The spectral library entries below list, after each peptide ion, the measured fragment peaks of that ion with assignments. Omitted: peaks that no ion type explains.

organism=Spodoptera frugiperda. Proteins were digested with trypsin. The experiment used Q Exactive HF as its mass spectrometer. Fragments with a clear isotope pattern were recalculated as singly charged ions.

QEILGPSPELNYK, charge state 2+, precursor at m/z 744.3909
129.102 371 y1-H2O
130.086 254 y1-NH3
136.076 153 immonium Y
147.113 371 y1
157.097 60 PS-CO internal
167.081 79 PS-H2O internal
171.113 88 LG internal
185.092 149 PS internal
200.140 72 LN-CO internal
227.102 122 PE internal
228.134 129 LN internal
230.113 351 a2
240.098 383 b2-H2O
241.082 166 b2-NH3
242.113 91 GPS internal
258.108 797 b2
310.176 120 y2
340.186 99 PEL internal
353.182 400 b3-H2O
354.165 355 b3-NH3
371.192 583 b3
411.187 54 PSPE internal
424.219 260 y3
454.230 144 PELN internal
466.266 121 b4-H2O
523.288 70 b5-H2O
537.303 263 y4
617.293 85 PELNY internal
735.378 60 parent-H2O(2+)
746.371 86 y6-NH3
763.397 734 y6
804.419 131 b8-H2O
850.429 170 y7
933.466 67 b9-H2O
947.482 554 y8
987.476 76 y9-NH3
1004.502 999 y9
1117.589 451 y10
1230.667 128 y11
Chance of being right: 99%

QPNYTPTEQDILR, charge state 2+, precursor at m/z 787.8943
136.076 44 immonium Y
171.113 127 TP-CO internal
175.119 138 y1
181.097 40 TP-H2O internal
198.124 15 a2
199.108 43 TP internal
208.108 295 b2-H2O
209.092 71 b2-NH3
212.103 27 PN internal
226.119 16 b2
244.093 13 QD internal
250.119 104 NY-CO internal
265.119 22 YT internal
271.177 14 y2-NH3
278.113 52 NY internal
288.203 27 y2
322.151 32 b3-H2O
323.135 418 b3-NH3
357.176 11 QDI internal
361.150 27 NYT-H2O internal
379.161 44 NYT internal
401.287 142 y3
456.210 12 PTEQ internal
485.215 18 b4-H2O
486.197 27 b4-NH3
516.314 31 y4
571.235 48 PTEQD internal
586.262 28 b5-H2O
587.246 62 b5-NH3
627.345 12 y5-NH3
644.372 102 y5
773.416 47 y6
778.888 161 parent-H2O(2+)
874.462 77 y7
913.403 19 b8-H2O
953.506 66 y8-H2O
954.483 37 y8-NH3
971.515 999 y8
1054.549 13 y9-H2O
1072.563 210 y9
1156.486 70 b10-H2O
1235.629 80 y10
1269.575 12 b11-H2O
1332.643 24 y11-NH3
1349.669 244 y11
Chance of being right: 99%